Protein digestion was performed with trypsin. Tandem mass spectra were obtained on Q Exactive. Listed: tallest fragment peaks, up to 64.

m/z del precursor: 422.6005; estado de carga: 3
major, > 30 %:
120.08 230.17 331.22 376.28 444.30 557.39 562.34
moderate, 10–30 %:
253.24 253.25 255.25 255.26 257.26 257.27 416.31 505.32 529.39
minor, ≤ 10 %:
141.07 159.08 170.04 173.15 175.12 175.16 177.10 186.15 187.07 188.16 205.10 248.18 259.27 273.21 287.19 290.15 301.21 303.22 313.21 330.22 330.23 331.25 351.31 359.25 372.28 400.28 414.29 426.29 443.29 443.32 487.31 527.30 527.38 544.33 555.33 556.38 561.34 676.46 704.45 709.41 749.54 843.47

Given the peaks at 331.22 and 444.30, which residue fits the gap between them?
The two peaks differ by 113.08; this matches leucine or isoleucine (L/I), residue mass 113.08.

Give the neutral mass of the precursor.
Multiplying (m/z − 1.00728) by 3 gives a neutral mass of 1264.780 Da.

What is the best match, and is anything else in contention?
[TMT6plex]-TLLFGEK[TMT6plex] - 0.99

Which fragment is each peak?
120.08 Imm-F; 159.08 int GE-CO; 177.10 int FG-CO; 187.07 int GE; 205.10 int FG; 230.17 intact tag; 303.22 a1; 331.22 b1; 359.25 y1-NH3; 376.28 y1; 416.31 a2; 426.29 b2-H2O; 444.30 b2; 487.31 y2-H2O; 505.32 y2; 529.39 a3; 544.33 y3-H2O; 557.39 b3; 562.34 y3; 676.46 a4; 704.45 b4; 709.41 y4